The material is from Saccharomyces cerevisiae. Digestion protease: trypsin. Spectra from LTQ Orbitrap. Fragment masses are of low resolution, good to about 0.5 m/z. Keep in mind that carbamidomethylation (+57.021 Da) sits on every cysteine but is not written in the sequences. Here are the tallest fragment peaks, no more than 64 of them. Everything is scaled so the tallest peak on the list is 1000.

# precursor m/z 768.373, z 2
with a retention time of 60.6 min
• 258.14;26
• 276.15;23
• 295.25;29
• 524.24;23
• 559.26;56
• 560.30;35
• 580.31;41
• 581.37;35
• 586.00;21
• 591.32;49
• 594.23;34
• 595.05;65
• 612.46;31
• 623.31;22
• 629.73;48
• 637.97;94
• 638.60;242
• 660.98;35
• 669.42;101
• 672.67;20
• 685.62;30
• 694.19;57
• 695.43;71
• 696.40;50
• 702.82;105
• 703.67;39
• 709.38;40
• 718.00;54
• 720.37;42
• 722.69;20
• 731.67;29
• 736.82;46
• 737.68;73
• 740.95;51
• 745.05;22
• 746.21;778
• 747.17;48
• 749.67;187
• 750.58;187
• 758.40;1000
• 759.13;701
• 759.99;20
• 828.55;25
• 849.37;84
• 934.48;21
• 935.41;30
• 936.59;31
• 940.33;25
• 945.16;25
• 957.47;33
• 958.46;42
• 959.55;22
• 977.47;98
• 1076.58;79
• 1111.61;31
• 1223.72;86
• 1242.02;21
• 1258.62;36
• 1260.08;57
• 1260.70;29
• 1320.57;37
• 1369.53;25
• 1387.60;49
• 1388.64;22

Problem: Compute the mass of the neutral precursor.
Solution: It comes to 1534.731 Da, via (m/z − 1.00728) × 2.

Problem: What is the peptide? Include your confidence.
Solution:
  TPNFVKEEWEEK - 99%

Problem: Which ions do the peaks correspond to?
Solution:
| m/z | ion |
|---|---|
| 759.13 | precursor-H2O++ |
| 669.42 | b6-H2O or y10++ |
| 977.47 | y7 |
| 1223.72 | y9 |
| 849.37 | y6 |
| 1076.58 | y8 |
| 559.26 | b5 |
| 718.00 | y11++ |
| 591.32 | y4 |
| 720.37 | y5 |
| 1320.57 | y10-NH3 |
| 612.46 | y9++ |
| 1260.70 | b10 |
| 295.25 | b3-H2O |
| 258.14 | y2-H2O |
| 276.15 | y2 |

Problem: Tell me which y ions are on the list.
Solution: y2, y4, y5, y6, y7, y8, y9 and y11.

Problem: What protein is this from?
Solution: Glucan endo-1,3-beta-D-glucosidase 2 (ACF2, Q12168), residues 709 to 720.

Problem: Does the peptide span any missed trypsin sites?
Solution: n = 1; after K6.

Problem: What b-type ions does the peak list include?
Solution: b5 and b10.